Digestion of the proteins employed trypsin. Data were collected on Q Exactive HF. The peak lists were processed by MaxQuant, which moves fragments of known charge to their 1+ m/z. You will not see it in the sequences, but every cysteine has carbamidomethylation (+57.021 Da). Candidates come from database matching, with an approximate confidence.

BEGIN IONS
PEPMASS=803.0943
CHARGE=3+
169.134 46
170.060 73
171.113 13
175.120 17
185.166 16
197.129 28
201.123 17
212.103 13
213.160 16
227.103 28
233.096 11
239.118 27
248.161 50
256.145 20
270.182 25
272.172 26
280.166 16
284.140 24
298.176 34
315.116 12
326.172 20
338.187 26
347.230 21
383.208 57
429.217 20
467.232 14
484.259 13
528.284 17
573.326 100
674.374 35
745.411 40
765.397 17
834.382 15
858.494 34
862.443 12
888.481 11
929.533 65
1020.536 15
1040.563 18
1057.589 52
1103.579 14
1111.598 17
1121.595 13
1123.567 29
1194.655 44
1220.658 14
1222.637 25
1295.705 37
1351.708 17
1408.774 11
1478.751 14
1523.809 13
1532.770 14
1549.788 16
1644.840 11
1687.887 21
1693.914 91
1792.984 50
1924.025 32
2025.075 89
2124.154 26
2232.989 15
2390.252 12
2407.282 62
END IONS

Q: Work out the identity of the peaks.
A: y2 = 248.161; y3 = 347.230; y5 = 573.326; y6 = 674.374; y7 = 745.411; y8 = 858.494; y9 = 929.533; y10 = 1057.589; y11 = 1194.655; y12 = 1295.705; y13 = 1408.774; y14 = 1523.809; y16 = 1693.914; y17 = 1792.984; y18 = 1924.025; y19 = 2025.075; y20 = 2124.154; b2 = 284.140; b3 = 383.208; b4 = 484.259; b13 = 1478.751; b14 = 1549.788; y10-NH3 = 1040.563; y17-NH3 2+ = 888.481; b14-NH3 = 1532.770; a2 = 256.145; parent = 2407.282; internal PV-CO = 169.134; internal GL = 171.113; internal PV = 197.129; internal VT = 201.123; internal PE = 227.103; internal TM = 233.096; internal VGL = 270.182; internal PVT-H2O = 280.166; internal PVT = 298.176; internal PEV = 326.172; internal PVTM = 429.217; internal PVTMV = 528.284

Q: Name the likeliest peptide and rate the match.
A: WPVTMVGLDLTHQALATPEVTK
Match confidence: 0.99

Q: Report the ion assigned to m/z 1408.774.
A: Ion: y13. m/z: 1408.774. Corresponds to the last 13 residues (LTHQALATPEVTK), charge 1+.

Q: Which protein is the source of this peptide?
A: Pyrimidine-specific ribonucleoside hydrolase RihB (rihB, A0ABY3ZC88), residues 183 to 204.

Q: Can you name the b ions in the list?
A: b2, b3, b4, b13 and b14.